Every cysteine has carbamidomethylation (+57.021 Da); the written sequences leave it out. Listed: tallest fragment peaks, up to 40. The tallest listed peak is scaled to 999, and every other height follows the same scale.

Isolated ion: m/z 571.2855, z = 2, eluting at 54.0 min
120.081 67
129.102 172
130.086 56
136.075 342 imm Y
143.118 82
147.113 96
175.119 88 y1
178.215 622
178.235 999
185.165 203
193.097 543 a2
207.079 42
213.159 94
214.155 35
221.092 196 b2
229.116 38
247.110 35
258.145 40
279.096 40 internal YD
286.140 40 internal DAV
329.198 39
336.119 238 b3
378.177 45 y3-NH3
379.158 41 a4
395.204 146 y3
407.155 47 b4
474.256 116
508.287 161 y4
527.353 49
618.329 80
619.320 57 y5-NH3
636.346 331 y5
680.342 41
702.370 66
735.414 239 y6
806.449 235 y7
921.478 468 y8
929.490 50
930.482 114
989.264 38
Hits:
#1 GYDAVQIGYR (prob. 99%)
Molecular formula: C51H76N14O16 | Error: +0.1 ppm | Matched intensity: 51% | Cleavages seen: 7 of 9 | Measured neutral mass: 1140.556 Da

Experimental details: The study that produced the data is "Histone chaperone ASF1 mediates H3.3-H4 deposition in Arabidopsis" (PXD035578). Taxon: Arabidopsis thaliana. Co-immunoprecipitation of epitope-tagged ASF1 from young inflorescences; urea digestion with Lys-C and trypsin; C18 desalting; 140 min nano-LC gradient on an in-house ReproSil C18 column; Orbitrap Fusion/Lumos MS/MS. Sample conditions: strain: Col-0; method: IP-MS, 140 min gradient, Orbitrap. The peptides come from proteins digested with trypsin. Fragmentation technique: HCD.